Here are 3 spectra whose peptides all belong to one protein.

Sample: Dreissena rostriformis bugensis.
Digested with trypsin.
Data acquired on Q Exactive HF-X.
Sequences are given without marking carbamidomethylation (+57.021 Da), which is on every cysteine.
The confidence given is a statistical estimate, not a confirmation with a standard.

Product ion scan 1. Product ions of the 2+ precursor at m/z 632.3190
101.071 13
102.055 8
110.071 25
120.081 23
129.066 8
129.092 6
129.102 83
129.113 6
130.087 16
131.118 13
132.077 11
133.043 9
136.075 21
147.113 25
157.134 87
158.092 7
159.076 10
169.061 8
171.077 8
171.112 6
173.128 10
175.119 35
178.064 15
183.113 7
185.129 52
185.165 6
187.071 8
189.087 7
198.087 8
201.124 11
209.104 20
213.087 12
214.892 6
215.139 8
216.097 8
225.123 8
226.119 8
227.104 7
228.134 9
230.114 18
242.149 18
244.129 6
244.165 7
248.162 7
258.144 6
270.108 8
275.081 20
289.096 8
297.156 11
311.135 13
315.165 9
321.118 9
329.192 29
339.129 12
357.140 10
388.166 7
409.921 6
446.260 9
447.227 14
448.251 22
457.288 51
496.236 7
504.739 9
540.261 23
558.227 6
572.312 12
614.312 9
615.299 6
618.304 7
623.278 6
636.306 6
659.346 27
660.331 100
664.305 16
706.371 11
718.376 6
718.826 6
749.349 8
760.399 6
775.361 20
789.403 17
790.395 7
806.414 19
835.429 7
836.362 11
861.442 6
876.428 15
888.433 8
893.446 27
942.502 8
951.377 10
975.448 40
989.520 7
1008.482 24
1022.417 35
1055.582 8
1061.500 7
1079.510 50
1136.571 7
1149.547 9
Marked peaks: y1 175.119 | y3 329.192 | y4 457.288 | y5 572.312 | y6 659.346 | y7 806.414 | y8 893.446 | y8(2+) 447.227 | y9 1008.482 | y9(2+) 504.739 | y10 1079.510 | y10(2+) 540.261 | b2 185.129 | y1-NH3 158.092 | y8-NH3 876.428 | y10-H2O 1061.500 | a2 157.134 | immonium F 120.081 | immonium R 129.113
Best match: AIADSFSDKPGR (99%)

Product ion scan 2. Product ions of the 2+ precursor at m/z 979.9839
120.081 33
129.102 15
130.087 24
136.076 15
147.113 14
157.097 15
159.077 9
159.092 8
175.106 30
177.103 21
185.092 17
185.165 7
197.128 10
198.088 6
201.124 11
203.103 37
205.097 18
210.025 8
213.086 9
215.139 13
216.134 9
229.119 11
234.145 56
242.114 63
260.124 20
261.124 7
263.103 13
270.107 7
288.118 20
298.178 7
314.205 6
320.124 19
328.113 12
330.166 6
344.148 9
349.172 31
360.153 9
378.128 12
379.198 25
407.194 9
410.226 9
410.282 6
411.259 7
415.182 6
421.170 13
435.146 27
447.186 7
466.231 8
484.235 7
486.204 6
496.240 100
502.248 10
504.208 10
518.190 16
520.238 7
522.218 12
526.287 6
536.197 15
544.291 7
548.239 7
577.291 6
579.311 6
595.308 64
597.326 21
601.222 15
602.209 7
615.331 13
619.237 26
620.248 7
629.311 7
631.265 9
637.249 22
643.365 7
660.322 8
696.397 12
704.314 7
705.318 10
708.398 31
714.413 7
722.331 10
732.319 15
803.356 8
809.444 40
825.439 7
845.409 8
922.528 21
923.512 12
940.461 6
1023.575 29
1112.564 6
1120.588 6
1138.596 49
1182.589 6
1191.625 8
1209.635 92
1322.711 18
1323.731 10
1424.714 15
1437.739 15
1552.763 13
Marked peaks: y1 147.113 | y2 234.145 | y3 349.172 | y4 496.240 | y5 595.308 | y6 708.398 | y7 809.444 | y8 922.528 | y9 1023.575 | y10 1138.596 | y11 1209.635 | y12 1322.711 | y13 1437.739 | y14 1552.763 | b2 203.103 | b3 260.124 | b4 407.194 | b5 522.218 | b6 637.249 | y1-H2O 129.102 | y1-NH3 130.087 | y2-H2O 216.134 | y5-H2O 577.291 | y10-H2O 1120.588 | y11-H2O 1191.625 | b2-H2O 185.092 | b3-H2O 242.114 | b5-H2O 504.208 | b6-H2O 619.237 | b7-H2O 732.319 | b8-H2O 803.356 | a2 175.106 | a4 379.198 | int. TG 159.077 | int. GF-CO 177.103 | int. TL-H2O 197.128 | int. DI-CO 201.124 | int. GF 205.097 | int. TL 215.139 | int. DI 229.119 | int. FD 263.103 | int. ADT-H2O 270.107 | int. ADT 288.118 | int. TLV 314.205 | int. GFD 320.124 | int. DTL 330.166 | int. DDI 344.148 | int. FDD 378.128 | int. DDIA 415.182 | int. TGFD 421.170 | immonium F 120.081
Best match: TTGFDDIADTLTLVFDSK (99%)

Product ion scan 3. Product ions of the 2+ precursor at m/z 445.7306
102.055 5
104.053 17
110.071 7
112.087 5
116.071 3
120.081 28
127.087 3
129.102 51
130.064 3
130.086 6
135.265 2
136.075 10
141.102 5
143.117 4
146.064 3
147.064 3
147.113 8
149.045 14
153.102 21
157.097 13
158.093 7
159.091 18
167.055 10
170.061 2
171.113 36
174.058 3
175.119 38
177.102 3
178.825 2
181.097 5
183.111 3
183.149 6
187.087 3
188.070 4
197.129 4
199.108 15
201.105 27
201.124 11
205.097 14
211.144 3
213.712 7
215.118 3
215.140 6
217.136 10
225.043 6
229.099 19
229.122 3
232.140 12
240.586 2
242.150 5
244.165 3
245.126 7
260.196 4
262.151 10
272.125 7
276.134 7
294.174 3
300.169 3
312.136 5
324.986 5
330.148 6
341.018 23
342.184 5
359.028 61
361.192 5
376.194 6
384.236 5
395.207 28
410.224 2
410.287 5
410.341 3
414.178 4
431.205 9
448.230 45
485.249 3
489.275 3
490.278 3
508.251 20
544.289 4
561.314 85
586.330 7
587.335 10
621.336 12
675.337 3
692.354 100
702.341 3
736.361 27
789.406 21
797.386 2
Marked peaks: y1 175.119 | y2 262.151 | y3 448.230 | y4 561.314 | y5 692.354 | y6 789.406 | y6(2+) 395.207 | b2 199.108 | b3 330.148 | y1-NH3 158.093 | y2-NH3 245.126 | y3-NH3 431.205 | y4-NH3 544.289 | b2-H2O 181.097 | b3-H2O 312.136 | a2 171.113 | int. PM-CO 201.105 | int. PM 229.099 | int. LW 300.169 | int. PML 342.184 | immonium M 104.053 | immonium R-NH3 112.087 | immonium W 159.091
Best match: TPMLWSR (99%)

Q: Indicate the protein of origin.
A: Glycosyl hydrolase family 13 catalytic domain-containing protein (DPMN_099351, A0A9D4R7K3, Dreissena polymorpha).

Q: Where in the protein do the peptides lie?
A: AIADSFSDKPGR (346-357), TPMLWSR (482-488), TTGFDDIADTLTLVFDSK (579-596).

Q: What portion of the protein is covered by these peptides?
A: Covered residues: 37/624 (6%).